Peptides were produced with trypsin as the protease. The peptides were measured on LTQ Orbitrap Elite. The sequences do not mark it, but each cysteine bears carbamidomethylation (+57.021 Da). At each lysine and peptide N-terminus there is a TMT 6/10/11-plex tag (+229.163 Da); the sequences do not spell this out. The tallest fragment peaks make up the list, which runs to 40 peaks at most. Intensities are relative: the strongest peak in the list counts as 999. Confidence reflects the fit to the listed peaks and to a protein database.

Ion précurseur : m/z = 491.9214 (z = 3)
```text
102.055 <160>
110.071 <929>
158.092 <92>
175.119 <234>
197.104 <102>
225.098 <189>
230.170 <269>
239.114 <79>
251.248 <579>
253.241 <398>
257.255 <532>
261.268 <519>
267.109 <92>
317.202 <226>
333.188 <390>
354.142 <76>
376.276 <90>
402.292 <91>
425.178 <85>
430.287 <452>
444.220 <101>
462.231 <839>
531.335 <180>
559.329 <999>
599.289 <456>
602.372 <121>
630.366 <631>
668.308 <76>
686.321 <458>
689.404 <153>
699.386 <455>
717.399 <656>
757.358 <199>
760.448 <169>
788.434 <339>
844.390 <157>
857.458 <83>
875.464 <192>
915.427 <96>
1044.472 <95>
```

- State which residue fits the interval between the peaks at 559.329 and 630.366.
  A residue mass of 71.037, that of alanine (A), matches the observed gap of 71.037.

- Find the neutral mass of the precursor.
  A neutral mass of 1472.742 Da follows from (m/z − 1.00728) × 3.

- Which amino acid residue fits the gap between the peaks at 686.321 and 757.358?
  The observed gap, 71.037, agrees with the residue mass of alanine (A), 71.037.

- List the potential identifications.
  1) SIEASASHEASR (high)

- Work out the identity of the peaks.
  102.055 = immonium E, 110.071 = immonium H, 158.092 = y1-17, 175.119 = y1, 197.104 = internal SH-28, 225.098 = internal SH, 230.170 = cleaved tag, 239.114 = internal HE-28, 267.109 = internal HE, 317.202 = b1, 333.188 = y3, 354.142 = internal SHE, 402.292 = a2, 425.178 = internal ASHE, 430.287 = b2, 444.220 = y4-18, 462.231 = y4, 531.335 = a3, 559.329 = b3, 599.289 = y5, 602.372 = a4, 630.366 = b4, 668.308 = y6-18, 686.321 = y6, 689.404 = a5, 699.386 = b5-18, 717.399 = b5, 757.358 = y7, 788.434 = b6, 844.390 = y8, 857.458 = b7-18, 875.464 = b7, 915.427 = y9, 1044.472 = y10

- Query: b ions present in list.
  b1, b2, b3, b4, b5, b6 and b7.